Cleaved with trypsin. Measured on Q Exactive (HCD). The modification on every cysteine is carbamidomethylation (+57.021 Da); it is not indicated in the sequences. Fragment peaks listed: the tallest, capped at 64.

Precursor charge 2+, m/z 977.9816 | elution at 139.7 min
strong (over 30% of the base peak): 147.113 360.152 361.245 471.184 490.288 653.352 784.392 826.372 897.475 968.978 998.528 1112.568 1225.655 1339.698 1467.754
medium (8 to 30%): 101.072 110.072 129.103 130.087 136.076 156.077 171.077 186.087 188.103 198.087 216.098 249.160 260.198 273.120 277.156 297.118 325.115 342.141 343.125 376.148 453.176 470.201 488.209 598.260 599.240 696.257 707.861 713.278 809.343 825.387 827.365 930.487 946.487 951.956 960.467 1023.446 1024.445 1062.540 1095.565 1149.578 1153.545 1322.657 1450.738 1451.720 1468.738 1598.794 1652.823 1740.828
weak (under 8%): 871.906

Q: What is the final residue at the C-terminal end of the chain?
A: That is lysine (K).

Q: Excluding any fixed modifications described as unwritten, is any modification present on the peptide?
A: No modification to report.

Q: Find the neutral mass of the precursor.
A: Evaluating 2 × (m/z − 1.00728) gives 1953.949 Da.

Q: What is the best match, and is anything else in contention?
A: QSSGQQNLNTIMYETLK
Reliability: confident, 99%

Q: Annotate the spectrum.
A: a1 (101.072), y1-18 (129.103), y1-17 (130.087), immonium Y (136.076), y1 (147.113), internal GQ (186.087), a2 (188.103), b2-18 (198.087), b2 (216.098), y2 (260.198), internal SGQ (273.120), b4-18 (342.141), b4-17 (343.125), b4 (360.152), y3 (361.245), b5-18 (470.201), b5-17 (471.184), b5 (488.209), y4 (490.288), b6-18 (598.260), b6-17 (599.240), y5 (653.352), y6 (784.392), b8-18 (825.387), b8-17 (826.372), y7 (897.475), parent-18^2+ (968.978), y8 (998.528), y9 (1112.568), y10 (1225.655), y11 (1339.698), y12-17 (1450.738), y12 (1467.754), y14 (1652.823)

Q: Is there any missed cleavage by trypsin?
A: The peptide contains none.

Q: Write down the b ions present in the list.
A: b2, b4 and b5.